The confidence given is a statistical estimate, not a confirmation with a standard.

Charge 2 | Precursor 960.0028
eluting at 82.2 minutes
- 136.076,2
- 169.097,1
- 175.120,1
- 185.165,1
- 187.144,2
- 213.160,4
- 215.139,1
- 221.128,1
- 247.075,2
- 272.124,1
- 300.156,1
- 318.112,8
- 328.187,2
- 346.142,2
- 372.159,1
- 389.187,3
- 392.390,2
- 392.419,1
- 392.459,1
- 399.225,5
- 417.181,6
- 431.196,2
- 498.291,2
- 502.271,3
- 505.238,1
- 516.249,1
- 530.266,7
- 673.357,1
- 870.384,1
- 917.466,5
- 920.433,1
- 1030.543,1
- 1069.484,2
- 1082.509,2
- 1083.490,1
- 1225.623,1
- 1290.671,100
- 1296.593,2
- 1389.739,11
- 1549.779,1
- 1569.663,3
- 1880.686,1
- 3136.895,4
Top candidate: AMDVLVPYLGEIIGGSER (probable)
PTMs: none
Calculated mass: 1917.9870 Da
Precursor mass error: +2.1 ppm
Protein: Asparagine--tRNA ligase (asnS, A0AAE6M6Y3)
Precursor neutral mass: 1917.991 Da
Order not shown by the fragments: A1-D3, P7-L9, G10-I13, G14-E17
Peak assignments: 1290.67 = y12, 1389.74 = y13, 318.11 = b3, 530.27 = b5, 417.18 = b4, 917.47 = y9, 213.16 = int. VL, 502.27 = a5, 389.19 = a4, 346.14 = int. MDV, 328.19 = int. DVL, 247.08 = int. MD, 136.08 = immonium Y, 505.24 = y5, 300.16 = int. LGE, 185.17 = int. VL-CO, 673.36 = int. PYLGEI, 175.12 = y1

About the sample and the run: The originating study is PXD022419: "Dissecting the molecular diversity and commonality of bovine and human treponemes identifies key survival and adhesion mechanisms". Recorded for this sample: organism: Treponema phagedenis; material: cell pellet. Digestion enzyme: trypsin. Instrument of acquisition: Q Exactive.